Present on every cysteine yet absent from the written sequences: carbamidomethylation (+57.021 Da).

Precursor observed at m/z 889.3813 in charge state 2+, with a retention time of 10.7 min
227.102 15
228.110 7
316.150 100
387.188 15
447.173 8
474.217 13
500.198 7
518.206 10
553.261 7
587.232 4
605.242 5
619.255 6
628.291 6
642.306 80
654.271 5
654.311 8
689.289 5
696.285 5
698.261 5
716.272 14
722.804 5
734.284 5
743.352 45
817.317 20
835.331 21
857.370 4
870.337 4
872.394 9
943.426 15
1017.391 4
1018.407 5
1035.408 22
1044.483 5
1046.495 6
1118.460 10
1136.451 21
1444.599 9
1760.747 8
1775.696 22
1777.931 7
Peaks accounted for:
- 227.10: int. PE
- 316.15: y3
- 387.19: y4
- 447.17: b4
- 474.22: y5
- 500.20: b5-H2O
- 518.21: b5
- 553.26: int. PASAPE
- 587.23: b6-H2O
- 605.24: b6
- 642.31: y7
- 716.27: b7-H2O
- 734.28: b7
- 743.35: y8
- 817.32: b8-H2O
- 835.33: b8
- 872.39: y9
- 943.43: y10
- 1017.39: b10-H2O
- 1035.41: b10
- 1044.48: y11
- 1118.46: b11-H2O
- 1136.45: b11
- 1444.60: b15-H2O
Best candidate: SEETASETAETPASAPEA
Probability: 99%
Modifications: none
Theoretical neutral mass: 1776.7537 Da
Explained intensity: 81%
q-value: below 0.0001
Source protein: Small ribosomal subunit protein bS21 (rpsU, B2UNE2)
Position in protein: 66-83

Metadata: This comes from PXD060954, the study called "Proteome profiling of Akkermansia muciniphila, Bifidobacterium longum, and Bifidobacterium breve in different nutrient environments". The biological material was derived from Akkermansia muciniphila ATCC BAA-835. Sample conditions: strain: ATCC BAA-835; treatment: monoculture; medium: BHI base medium; material: cell pellet; time: 24 h. Digestion of the proteins employed trypsin. Measurements were performed with timsTOF Pro as the instrument.